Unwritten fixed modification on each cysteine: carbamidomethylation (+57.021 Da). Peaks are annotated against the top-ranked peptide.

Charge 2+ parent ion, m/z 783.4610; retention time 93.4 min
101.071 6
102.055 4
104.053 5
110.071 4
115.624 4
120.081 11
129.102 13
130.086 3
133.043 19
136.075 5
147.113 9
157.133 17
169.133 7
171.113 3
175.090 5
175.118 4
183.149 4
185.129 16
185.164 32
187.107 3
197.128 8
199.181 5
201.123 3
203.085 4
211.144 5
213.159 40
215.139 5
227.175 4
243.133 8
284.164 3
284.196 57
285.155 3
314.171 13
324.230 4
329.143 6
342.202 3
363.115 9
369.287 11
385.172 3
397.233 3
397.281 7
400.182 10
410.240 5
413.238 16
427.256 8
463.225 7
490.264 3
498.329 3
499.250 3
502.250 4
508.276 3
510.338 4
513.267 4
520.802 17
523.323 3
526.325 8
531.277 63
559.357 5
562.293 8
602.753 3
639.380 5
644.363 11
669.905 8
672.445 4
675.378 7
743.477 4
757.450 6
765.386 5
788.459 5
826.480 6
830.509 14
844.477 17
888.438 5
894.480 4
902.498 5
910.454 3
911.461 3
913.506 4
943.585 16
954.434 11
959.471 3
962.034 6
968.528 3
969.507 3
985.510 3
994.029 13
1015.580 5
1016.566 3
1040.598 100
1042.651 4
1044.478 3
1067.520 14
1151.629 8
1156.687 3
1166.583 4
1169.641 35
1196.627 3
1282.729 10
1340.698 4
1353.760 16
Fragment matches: y1 +K 147.113, y5 531.277, y6 +I 644.363, y7 +L 757.450, y8 +S 844.477, y10 +PV 1040.598, y10++ 520.802, y11 +E 1169.641, y12 +I 1282.729, y13 +A 1353.760, b2 +LV 213.159, b3 +A 284.196, b4 +I 397.281, b5 +E 526.325, y1-H2O 129.102, y1-NH3 130.086, y5-H2O 513.267, y11-H2O 1151.629, a2 185.164, a4 369.287, a5 498.329, internal AI-CO 157.133, internal PV-CO 169.133, internal VA 171.113, internal IP-CO 183.149, internal AI 185.129, internal VS 187.107, internal PV 197.128, internal LI-CO 199.181, internal SL 201.123, internal IP 211.144, internal IE-CO 215.139, internal LI 227.175, internal IE 243.133, internal AIE 314.171, internal LIP 324.230, internal PSAE 385.172, internal VAIE 413.238, Imm-E 102.055
Candidate: LVAIEPVSLIPSAEK (confidence 0.99)
Mods: none; Molecular formula: C72H124N16O22; Error: -0.1 ppm; Backbone bonds with an ion: 9 of 14; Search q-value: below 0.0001; Stretches of unproven order: L1-V2, P6-V7, P11-E14

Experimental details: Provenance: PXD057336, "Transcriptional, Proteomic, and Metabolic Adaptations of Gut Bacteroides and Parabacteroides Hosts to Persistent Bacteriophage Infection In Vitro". Enzymatic digestion was performed using trypsin. The measurements used Orbitrap Exploris 480 as the mass spectrometer and HCD for fragmentation.